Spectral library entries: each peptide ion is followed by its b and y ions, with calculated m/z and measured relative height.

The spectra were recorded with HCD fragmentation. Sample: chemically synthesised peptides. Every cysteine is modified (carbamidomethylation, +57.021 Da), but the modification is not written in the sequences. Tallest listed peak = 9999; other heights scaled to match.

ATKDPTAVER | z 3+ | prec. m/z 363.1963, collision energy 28
173.092 : 1288 b2
175.119 : 5483 y1
304.162 : 5834 y2
403.230 : 5317 y3
416.214 : 3039 b4
458.248 : 1125 y8++
474.267 : 9999 y4
513.267 : 1166 b5
672.367 : 3906 y6
787.394 : 1798 y7

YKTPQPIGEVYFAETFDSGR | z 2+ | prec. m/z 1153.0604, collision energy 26
292.166 : 1115 b2
319.172 : 2741 y3
393.213 : 2373 b3
618.325 : 1836 b5
682.315 : 791 y6
828.461 : 817 b7
844.402 : 1863 y15++
908.431 : 835 y16++
956.957 : 9999 y17++
1007.481 : 4194 y18++
1029.464 : 793 y9
1192.527 : 1127 y10
1291.595 : 804 y11
1477.659 : 830 y13
1687.796 : 1866 y15

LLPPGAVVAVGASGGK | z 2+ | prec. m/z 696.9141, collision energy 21
147.113 : 2 y1
204.134 : 3 y2
227.175 : 160 b2
261.156 : 6 y3
324.228 : 52 b3
348.188 : 6 y4
419.225 : 3 y5
421.281 : 8 b4
476.246 : 19 y6
478.302 : 3 b5
535.304 : 25 y13++
549.340 : 15 b6
575.315 : 18 y7
583.830 : 9999 y14++
640.372 : 39 y15++
646.352 : 17 y8
648.408 : 17 b7
745.420 : 23 y9
747.476 : 6 b8
818.513 : 6 b9
844.489 : 19 y10
915.526 : 5 y11
917.582 : 6 b10
972.547 : 13 y12
1069.600 : 116 y13
1166.653 : 139 y14

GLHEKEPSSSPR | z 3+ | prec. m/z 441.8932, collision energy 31
171.113 : 857 b2
175.119 : 734 y1
272.172 : 1663 y2
308.172 : 3183 b3
315.664 : 9999 y6++
347.680 : 2248 b6++
359.204 : 2474 y3
396.206 : 1272 b7++
437.214 : 2492 b4
439.722 : 579 b8++
444.233 : 693 y8++
446.236 : 8298 y4
508.754 : 1487 y9++
526.754 : 879 b10++
533.268 : 7910 y5
565.309 : 1129 b5
577.283 : 4913 y10++
630.321 : 9491 y6
694.352 : 2445 b6
759.363 : 1173 y7
887.458 : 963 y8
1016.501 : 437 y9

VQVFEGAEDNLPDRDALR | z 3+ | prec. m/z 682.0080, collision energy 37
175.119 : 3278 y1
228.134 : 9999 b2
288.203 : 265 y2
315.688 : 967 y5++
327.203 : 1255 b3
359.240 : 4074 y3
421.728 : 591 y7++
474.267 : 777 y4
474.271 : 777 b4
478.270 : 498 y8++
535.291 : 6728 y9++
592.805 : 1417 y10++
630.368 : 1089 y5
657.326 : 482 y11++
692.844 : 489 y12++
721.355 : 4660 y13++
785.876 : 2314 y14++
785.878 : 2314 b14++
842.448 : 384 y7
859.411 : 5082 y15++
860.415 : 2300 b8
908.945 : 4770 y16++
972.974 : 186 y17++
975.442 : 104 b9
1069.575 : 88 y9
1441.703 : 60 y13

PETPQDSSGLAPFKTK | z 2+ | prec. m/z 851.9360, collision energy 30
147.113 : 223 y1
227.103 : 4296 b2
248.160 : 1072 y2
328.150 : 5966 b3
376.255 : 815 y3
523.324 : 194 y4
553.262 : 585 b5
620.377 : 5053 y5
639.838 : 455 y12++
668.289 : 1675 b6
688.364 : 9999 y13++
691.414 : 1804 y6
728.359 : 115 b14++
738.888 : 8324 y14++
755.321 : 250 b7
778.883 : 609 b15++
803.410 : 609 y15++
804.498 : 238 y7
842.353 : 251 b8
861.519 : 996 y8
899.374 : 122 b9
948.551 : 1207 y9
1012.458 : 603 b10
1035.583 : 3015 y10
1083.495 : 2015 b11
1150.610 : 2049 y11
1278.669 : 525 y12
1327.616 : 260 b13
1375.722 : 6801 y13
1455.711 : 228 b14
1476.769 : 1040 y14

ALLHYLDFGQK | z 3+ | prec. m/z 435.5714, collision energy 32
147.113 : 3842 y1
185.128 : 1937 b2
240.134 : 1473 y4++
275.171 : 1525 y2
332.193 : 6122 y3
435.271 : 1280 b4
479.261 : 9999 y4
504.251 : 7626 y8++
560.793 : 1681 y9++
594.288 : 6025 y5
598.335 : 1780 b5
617.335 : 599 y10++
707.372 : 3935 y6
826.446 : 798 b7
870.436 : 9477 y7
1007.495 : 756 y8